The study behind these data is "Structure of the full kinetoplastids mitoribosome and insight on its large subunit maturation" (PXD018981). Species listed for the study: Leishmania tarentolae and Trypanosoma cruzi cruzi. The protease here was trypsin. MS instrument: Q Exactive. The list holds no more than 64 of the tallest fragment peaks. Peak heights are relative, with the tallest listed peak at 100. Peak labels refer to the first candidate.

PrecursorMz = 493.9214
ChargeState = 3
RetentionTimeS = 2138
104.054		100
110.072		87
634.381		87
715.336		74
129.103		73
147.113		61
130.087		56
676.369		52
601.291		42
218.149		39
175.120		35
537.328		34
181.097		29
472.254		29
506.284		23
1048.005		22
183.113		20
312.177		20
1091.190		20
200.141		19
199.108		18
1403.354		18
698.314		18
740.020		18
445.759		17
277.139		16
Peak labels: 104.05 [immonium M] | 110.07 [immonium H] | 129.10 [y1-H2O] | 130.09 [y1-NH3] | 147.11 [y1] | 472.25 [b4] | 537.33 [y4] | 601.29 [b5] | 634.38 [y5] | 698.31 [b6-NH3] | 715.34 [b6]
Peptide: RSVEENMPHRPK (0.99)
Chemical formula: C61H102N22O19S | Mass error: +0.8 ppm | From protein: Ribosomal protein L2, putative (LtaPh_0802700, A0A640KEJ0) | Position in protein: 339-350 | Species: Leishmania tarentolae | Order not fixed by the main ion series: R1-E4, H9-P11